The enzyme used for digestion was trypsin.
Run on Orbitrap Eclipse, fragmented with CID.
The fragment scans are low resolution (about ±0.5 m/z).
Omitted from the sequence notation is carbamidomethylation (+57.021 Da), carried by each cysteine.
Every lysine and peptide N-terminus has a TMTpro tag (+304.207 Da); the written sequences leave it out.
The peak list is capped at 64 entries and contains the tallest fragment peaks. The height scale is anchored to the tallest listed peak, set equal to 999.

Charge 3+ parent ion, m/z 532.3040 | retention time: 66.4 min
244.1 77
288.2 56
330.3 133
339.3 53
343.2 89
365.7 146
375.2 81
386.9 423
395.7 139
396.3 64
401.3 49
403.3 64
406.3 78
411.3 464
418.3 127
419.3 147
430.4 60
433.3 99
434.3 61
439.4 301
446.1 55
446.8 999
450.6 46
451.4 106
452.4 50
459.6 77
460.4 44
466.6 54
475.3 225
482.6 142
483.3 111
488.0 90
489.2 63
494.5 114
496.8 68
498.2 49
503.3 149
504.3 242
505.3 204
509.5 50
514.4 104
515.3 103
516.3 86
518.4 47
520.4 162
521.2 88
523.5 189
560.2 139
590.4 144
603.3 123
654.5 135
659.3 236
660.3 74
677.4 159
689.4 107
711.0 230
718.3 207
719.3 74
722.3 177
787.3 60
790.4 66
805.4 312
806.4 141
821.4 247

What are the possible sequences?
* ATISLSDSDLLR - 99%

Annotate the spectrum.
288.2 y(2) | 401.3 y(3) | 403.3 y(7)^2 | 439.4 b(6)^2 | 496.8 b(7)^2 | 503.3 y(9)^2 | 590.4 b(3) | 603.3 y(5) | 654.5 b(10)^2 | 659.3 b(4)-H2O | 660.3 b(4)-H2O 13C | 677.4 b(4) | 711.0 b(11)^2 | 718.3 y(6) | 719.3 y(6) 13C | 790.4 b(5) | 805.4 y(7) | 806.4 y(7) 13C